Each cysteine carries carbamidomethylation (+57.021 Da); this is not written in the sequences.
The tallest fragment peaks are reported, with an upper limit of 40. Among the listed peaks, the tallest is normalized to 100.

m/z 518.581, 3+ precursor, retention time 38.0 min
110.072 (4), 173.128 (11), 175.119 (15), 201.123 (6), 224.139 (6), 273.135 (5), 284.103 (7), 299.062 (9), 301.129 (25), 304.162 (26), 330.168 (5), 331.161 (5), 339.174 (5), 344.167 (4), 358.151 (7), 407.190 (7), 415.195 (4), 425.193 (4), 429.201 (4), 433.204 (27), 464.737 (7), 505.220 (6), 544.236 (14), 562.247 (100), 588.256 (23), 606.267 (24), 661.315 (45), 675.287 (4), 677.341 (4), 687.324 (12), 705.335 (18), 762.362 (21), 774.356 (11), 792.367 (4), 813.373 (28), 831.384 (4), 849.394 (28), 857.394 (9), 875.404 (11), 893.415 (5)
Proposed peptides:
1. YHGFTVSTVEEER (0.99)
Modified residues: none
Theoretical neutral mass: 1552.7158 Da
Order not shown by the fragments: Y1-H2
Annotation: 562.247 y4, 661.315 y5, 849.394 y7, 433.204 y3, 304.162 y2, 301.129 b2, 606.267 b5, 588.256 b5-18, 762.362 y6, 705.335 b6, 175.119 y1, 544.236 y4-18, 687.324 b6-18, 173.128 internal-TV-28, 875.404 b8-18, 774.356 b7-18, 358.151 b3, 201.123 internal-TV, 505.220 b4, 893.415 b8, 331.161 y5^2+, 273.135 a2, 330.168 internal-TVE, 110.072 imm(H), 831.384 y7-18, 344.167 b6-18^2+, 415.195 y3-18, 677.341 a6, 792.367 b7

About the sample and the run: Sample organism: Homo sapiens. MS/MS fragmentation: HCD.